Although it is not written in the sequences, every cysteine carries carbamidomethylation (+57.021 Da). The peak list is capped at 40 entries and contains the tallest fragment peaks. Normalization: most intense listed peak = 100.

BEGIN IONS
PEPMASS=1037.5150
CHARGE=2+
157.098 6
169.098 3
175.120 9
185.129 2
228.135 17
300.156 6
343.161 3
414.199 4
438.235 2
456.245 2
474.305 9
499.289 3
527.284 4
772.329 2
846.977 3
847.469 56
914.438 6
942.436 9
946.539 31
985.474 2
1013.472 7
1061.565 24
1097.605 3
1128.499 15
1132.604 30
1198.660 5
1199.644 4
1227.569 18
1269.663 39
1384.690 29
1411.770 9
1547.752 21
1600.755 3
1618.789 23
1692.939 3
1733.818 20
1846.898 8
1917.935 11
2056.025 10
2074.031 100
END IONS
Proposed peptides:
1) GVALDAYDHADVPFETVVR - 99%
Modifications: none
Elemental formula: C93H140N24O30
Theoretical neutral mass: 2073.0167 Da
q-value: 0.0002
Source protein: Linear gramicidin synthase subunit B (lgrB1, A0ABY3YSQ8)
Residues: 1287-1305
Taxon: Streptomyces rimosus
Stretches of unproven order: G1-V2, P13-E15, T16-V18
Labelled peaks:
  175.120 y1
  474.305 y4
  847.469 y7
  946.539 y8
  1061.565 y9
  1132.604 y10
  1269.663 y11
  1384.690 y12
  1547.752 y13
  1618.789 y14
  1733.818 y15
  1846.898 y16
  1917.935 y17
  157.098 b2
  228.135 b3
  456.245 b5
  527.284 b6
  942.436 b9
  1013.472 b10
  1128.499 b11
  1227.569 b12
  438.235 b5-H2O
  499.289 a6
  914.438 a9
  985.474 a10
  2074.031 precursor
  185.129 internal AL
  300.156 internal ALD

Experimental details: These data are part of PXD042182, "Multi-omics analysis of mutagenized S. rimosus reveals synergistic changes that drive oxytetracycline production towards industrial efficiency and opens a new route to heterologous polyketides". The sample comes from Streptomyces rimosus subsp. rimosus. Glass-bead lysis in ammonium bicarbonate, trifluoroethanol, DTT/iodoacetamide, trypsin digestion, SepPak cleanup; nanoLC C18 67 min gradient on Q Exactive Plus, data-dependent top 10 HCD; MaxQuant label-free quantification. Sample details: material: cells. Proteins were proteolysed with trypsin. Where isotope peaks gave a fragment's charge, it was converted to its singly charged m/z.